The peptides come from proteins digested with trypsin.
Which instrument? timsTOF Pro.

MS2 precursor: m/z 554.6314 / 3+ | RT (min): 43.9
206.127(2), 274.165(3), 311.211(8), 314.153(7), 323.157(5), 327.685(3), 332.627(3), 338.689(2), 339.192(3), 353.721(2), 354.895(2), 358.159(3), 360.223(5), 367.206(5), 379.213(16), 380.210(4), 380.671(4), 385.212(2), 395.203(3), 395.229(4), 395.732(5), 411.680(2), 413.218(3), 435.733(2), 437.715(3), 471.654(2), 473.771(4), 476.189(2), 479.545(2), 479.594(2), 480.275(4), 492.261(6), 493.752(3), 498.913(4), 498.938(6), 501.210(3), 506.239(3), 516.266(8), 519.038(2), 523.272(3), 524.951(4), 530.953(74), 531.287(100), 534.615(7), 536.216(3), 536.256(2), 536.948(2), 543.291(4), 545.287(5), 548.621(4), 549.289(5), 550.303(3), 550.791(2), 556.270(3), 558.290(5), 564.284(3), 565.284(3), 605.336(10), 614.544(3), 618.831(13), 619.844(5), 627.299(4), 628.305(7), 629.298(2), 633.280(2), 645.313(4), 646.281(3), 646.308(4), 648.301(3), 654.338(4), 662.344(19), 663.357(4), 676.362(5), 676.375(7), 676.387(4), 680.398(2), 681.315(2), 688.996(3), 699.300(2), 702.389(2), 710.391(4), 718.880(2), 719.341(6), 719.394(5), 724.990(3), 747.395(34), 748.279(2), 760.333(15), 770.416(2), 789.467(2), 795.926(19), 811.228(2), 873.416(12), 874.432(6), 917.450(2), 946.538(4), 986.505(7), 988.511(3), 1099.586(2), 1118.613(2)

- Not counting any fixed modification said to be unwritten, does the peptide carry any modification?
  Negative.

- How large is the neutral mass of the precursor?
  1660.872 Da, from (m/z − 1.00728) × 3.

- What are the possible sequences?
  APGLSHLLLDEHFGR, 99%

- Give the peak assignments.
  y3 379.213, y4 516.266, y5 645.313, y5^2 323.157, y6 760.333, y6^2 380.671, y7 873.416, y8 986.505, y8^2 493.752, y9 1099.586, y9^2 550.303, y10^2 618.831, y11^2 662.344, y12^2 718.880, y12^3 479.594, y13^2 747.395, y14^2 795.926, y14^3 530.953, b7 676.375, b7^2 338.689, b8 789.467, b8^2 395.229, y5-H2O 627.299, y5-H2O^2 314.153, b6-H2O 545.287, p-H2O^3 548.621, internal LDE 358.159, internal GLSH 395.203, internal PGLSHL 605.336, y14^3 iso1 531.287